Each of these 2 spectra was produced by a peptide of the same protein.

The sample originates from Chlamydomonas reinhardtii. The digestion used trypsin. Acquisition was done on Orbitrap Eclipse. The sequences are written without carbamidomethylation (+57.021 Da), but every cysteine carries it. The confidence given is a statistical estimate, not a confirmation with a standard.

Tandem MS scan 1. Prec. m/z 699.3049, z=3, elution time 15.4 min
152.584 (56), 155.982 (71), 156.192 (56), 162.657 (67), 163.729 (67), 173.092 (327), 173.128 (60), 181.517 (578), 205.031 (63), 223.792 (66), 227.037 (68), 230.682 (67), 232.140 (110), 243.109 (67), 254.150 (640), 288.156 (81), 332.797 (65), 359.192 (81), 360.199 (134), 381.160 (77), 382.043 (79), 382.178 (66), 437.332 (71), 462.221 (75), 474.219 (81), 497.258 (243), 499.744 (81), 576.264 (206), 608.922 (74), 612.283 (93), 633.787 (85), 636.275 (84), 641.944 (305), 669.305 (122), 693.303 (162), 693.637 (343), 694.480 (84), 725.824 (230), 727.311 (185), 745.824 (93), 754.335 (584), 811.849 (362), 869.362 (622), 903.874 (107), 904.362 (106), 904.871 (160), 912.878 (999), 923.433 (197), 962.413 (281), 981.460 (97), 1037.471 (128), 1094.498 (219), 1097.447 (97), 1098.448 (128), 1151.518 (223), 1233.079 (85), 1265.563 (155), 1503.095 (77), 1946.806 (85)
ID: ATVSDDGGGANGGGGPVDDHQGR
Match confidence: 0.99
Competing matches: none found
Peaks accounted for:
y20++: 912.878
b3-H2O: 254.150
y19++: 869.362
y17++: 754.335
y18++: 811.849
prec-NH3+++: 693.637
b2: 173.092
y21+++: 641.944
y21++: 962.413
y4: 497.258
y16++: 725.824
y12: 1151.518
y11: 1094.498
y12++: 576.264
y8: 923.433
y6: 727.311
prec-H2O+++: 693.303
y20-NH3++ 13C: 904.871
y13: 1265.563
y3: 360.199
y10: 1037.471
b14-H2O: 1098.448
y2: 232.140
y20-H2O++: 903.874
y20-NH3++: 904.362
y5: 612.283
y17-NH3++: 745.824
b5: 474.219
b4: 359.192
internal-TVS: 288.156
y8++: 462.221
y20+++: 608.922
internal-GAN: 243.109

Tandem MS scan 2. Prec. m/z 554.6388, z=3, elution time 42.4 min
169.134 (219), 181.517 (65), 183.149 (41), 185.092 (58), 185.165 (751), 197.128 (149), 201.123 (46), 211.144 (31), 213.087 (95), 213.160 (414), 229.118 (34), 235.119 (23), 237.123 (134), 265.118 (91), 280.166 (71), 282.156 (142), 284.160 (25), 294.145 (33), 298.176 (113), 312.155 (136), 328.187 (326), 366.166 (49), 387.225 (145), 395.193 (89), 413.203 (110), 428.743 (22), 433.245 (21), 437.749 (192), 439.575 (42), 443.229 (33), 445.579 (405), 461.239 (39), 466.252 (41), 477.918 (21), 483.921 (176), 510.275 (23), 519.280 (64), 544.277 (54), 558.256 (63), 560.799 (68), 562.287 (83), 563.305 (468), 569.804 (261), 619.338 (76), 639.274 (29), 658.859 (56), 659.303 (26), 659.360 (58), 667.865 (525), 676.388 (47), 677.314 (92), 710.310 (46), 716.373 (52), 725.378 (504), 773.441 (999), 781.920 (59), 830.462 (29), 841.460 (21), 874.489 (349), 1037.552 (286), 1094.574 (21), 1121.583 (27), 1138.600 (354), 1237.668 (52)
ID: VLDPVTYTPLPHGPR
Match confidence: 0.99
Competing matches: none found
Peaks accounted for:
y7: 773.441
a2: 185.165
y12++: 667.865
y13++: 725.378
y5: 563.305
b2: 213.160
y12+++: 445.579
y10: 1138.600
y8: 874.489
b3: 328.187
y9: 1037.552
y10++: 569.804
internal-PV-CO: 169.134
y8++: 437.749
y13+++: 483.921
internal-PV: 197.128
y7++: 387.225
y5++: 282.156
internal-DPV: 312.155
internal-TY-CO: 237.123
internal-PVT: 298.176
internal-DPVT: 413.203
internal-DP: 213.087
internal-TY: 265.118
internal-PVTYT: 562.287
y11++: 619.338
internal-PVT-H2O: 280.166
y10-H2O++: 560.799
y9++: 519.280
y14++: 781.920
y6-NH3: 659.360
internal-DP-CO: 185.092
y12-H2O++: 658.859
y13-H2O++: 716.373
y11: 1237.668
internal-TYT: 366.166
y6: 676.388
internal-VT: 201.123
y4: 466.252
internal-PL-CO: 183.149
internal-PVTY: 461.239
internal-LD: 229.118
internal-PL: 211.144
y10-NH3: 1121.583
internal-PH: 235.119
y9-H2O++: 510.275
y8-H2O++: 428.743

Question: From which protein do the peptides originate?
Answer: Uncharacterized protein (CHLRE_16g654800v5, A0A2K3CT47).